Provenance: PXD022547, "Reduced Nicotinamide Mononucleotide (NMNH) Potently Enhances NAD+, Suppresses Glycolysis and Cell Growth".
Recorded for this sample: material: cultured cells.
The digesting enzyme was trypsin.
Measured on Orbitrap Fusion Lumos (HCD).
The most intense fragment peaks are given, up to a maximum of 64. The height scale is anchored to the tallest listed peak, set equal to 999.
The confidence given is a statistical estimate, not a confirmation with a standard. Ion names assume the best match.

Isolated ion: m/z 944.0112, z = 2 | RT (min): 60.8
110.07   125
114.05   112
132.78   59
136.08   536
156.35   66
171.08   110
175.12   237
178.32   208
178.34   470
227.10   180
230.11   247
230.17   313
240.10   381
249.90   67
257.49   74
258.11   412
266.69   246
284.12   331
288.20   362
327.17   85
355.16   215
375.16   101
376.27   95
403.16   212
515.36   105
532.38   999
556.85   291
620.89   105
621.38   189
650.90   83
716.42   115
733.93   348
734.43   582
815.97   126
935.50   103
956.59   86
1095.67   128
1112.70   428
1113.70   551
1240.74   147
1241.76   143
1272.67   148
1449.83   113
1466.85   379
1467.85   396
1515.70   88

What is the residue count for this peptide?
16 residues in total.

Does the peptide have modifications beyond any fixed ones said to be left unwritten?
Reportable modification: yes; acetylation on the N-terminus and a TMT 6/10/11-plex tag on K15.

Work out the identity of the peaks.
532.38 is y2, 734.43 is y12++ iso1, 1113.70 is y8 iso1, 136.08 is immonium Y, 1112.70 is y8, 258.11 is b3, 1467.85 is y12 iso1, 240.10 is b3-H2O, 1466.85 is y12, 733.93 is y12++, 284.12 is internal PEG, 230.17 is tag ion, 556.85 is y8++, 230.11 is a3, 175.12 is y1, 355.16 is internal PEGA, 403.16 is b4-H2O, 227.10 is internal PE, 1095.67 is y8-NH3, 1449.83 is y12-NH3, 114.05 is b1, 171.08 is b2, 620.89 is y10++, 935.50 is precursor-NH3++

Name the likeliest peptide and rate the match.
[+42.0106]-AGSYPEGAPAILADK[+229.1629]R
Match probability: 99%